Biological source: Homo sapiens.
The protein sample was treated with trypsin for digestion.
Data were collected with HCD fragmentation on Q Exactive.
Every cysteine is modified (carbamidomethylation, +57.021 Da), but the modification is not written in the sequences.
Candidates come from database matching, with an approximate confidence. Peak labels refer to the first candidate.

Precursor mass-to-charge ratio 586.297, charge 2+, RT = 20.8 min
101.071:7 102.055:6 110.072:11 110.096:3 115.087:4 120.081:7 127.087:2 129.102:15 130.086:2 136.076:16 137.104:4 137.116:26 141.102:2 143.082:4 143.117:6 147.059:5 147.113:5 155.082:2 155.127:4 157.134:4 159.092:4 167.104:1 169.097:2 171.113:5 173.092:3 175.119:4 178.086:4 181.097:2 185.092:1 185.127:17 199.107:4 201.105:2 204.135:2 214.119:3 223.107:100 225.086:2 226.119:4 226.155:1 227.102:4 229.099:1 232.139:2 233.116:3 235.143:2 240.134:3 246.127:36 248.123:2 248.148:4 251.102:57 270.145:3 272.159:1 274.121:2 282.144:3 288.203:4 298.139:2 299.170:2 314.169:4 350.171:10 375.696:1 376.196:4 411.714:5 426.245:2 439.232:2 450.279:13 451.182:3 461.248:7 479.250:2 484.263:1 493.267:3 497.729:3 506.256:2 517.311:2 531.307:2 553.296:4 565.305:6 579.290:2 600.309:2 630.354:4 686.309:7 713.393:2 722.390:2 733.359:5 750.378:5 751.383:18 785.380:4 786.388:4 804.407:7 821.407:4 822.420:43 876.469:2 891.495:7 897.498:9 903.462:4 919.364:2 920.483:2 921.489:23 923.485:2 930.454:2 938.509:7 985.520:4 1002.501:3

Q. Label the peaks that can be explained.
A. 155.13 -> y1 +K[+8.0142], 450.28 -> y3 +R[+10.0083]E, 565.31 -> y4 +D, 751.38 -> y5 +W, 376.20 -> y5^2, 822.42 -> y6 +A, 411.71 -> y6^2, 921.49 -> y7 +V, 461.25 -> y7^2, 251.10 -> b2 +SY, 350.17 -> b3 +V, 137.12 -> y1-18, 804.41 -> y6-18, 223.11 -> a2, 143.12 -> int. VA-28, 171.11 -> int. VA, 282.14 -> int. DR[+10.0083], 102.06 -> immonium E, 136.08 -> immonium Y, 159.09 -> immonium W

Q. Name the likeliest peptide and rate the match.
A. {"SYVAWDR[+10.0083]EK[+8.0142]": 0.99}